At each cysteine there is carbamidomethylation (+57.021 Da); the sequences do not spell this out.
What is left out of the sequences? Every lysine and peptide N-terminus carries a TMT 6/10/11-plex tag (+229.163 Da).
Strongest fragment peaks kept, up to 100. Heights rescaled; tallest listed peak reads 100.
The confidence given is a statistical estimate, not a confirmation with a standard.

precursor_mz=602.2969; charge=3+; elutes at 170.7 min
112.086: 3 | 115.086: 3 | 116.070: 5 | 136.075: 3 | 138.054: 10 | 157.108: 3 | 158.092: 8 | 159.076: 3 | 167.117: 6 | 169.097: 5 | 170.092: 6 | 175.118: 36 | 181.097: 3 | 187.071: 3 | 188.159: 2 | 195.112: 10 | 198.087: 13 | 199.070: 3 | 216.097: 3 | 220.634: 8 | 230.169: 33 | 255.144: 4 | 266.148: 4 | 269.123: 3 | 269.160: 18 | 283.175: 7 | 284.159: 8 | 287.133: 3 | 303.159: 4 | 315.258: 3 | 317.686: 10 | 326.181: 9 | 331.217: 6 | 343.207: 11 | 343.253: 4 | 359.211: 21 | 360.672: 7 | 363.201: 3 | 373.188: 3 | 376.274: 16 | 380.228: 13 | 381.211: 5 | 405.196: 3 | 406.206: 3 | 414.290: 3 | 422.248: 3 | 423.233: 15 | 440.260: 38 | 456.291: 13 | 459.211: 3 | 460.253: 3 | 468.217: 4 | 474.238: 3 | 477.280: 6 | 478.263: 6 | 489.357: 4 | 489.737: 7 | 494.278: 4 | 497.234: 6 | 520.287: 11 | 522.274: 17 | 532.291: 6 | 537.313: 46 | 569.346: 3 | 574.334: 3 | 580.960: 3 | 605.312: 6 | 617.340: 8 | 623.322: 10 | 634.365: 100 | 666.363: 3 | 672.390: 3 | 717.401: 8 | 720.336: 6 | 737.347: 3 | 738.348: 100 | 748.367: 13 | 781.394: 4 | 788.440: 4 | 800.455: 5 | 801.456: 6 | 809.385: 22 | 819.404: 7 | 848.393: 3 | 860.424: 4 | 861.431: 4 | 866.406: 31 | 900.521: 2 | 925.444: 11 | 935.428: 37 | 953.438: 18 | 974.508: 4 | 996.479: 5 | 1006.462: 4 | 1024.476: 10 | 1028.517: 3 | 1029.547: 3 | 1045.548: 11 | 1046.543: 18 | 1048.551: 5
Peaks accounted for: 175.118 (y1 +R) | 343.207 (y3 +PA) | 440.260 (y4 +P) | 220.634 (y4^2) | 537.313 (y5 +P) | 269.160 (y5^2) | 634.365 (y6 +P) | 317.686 (y6^2) | 781.394 (y7 +M(ox)) | 359.211 (b1 +E) | 522.274 (b2 +Y) | 623.322 (b3 +T) | 738.348 (b4 +D) | 809.385 (b5 +A) | 866.406 (b6 +G) | 953.438 (b7 +S) | 1024.476 (b8 +A) | 157.108 (y1-H2O) | 158.092 (y1-NH3) | 326.181 (y3-NH3) | 422.248 (y4-H2O) | 423.233 (y4-NH3) | 520.287 (y5-NH3) | 617.340 (y6-NH3) | 717.401 (y7-CH4SO) | 788.440 (y8-CH4SO) | 605.312 (b3-H2O) | 720.336 (b4-H2O) | 848.393 (b6-H2O) | 935.428 (b7-H2O) | 1006.462 (b8-H2O) | 331.217 (a1) | 494.278 (a2) | 925.444 (a7) | 996.479 (a8) | 580.960 (precursor-CH4SO^3) | 159.076 (SA internal) | 167.117 (PP-CO internal) | 169.097 (PA internal) | 187.071 (DA internal) | 195.112 (PP internal) | 198.087 (AGS-H2O internal) | 216.097 (AGS internal) | 266.148 (PPA internal) | 287.133 (AGSA internal) | 363.201 (PPPA internal) | 460.253 (PPPPA internal) | 112.086 (Imm-R-NH3) | 136.075 (Imm-Y) | 230.169 (whole tag)
Proposed peptide: EYTDAGSAM(ox)PPPPAR
Est. probability: 99%
Runners-up: none
Calculated mass: 1803.8664 Da
Precursor error: +1.3 ppm
Bonds covered: 13 of 14
Protein match: Uncharacterized protein (CHLRE_09g389150v5, A0A2K3DDM6)
Protein's organism: Chlamydomonas reinhardtii
Neutral mass: 1803.869 Da
Stretches of unproven order: P13-A14

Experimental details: The sample was prepared from Chlamydomonas reinhardtii. Recorded for this sample: method: TMT 6-plex, Q Exactive Plus. The peptides result from digestion with trypsin. For these spectra the fragmentation method was HCD.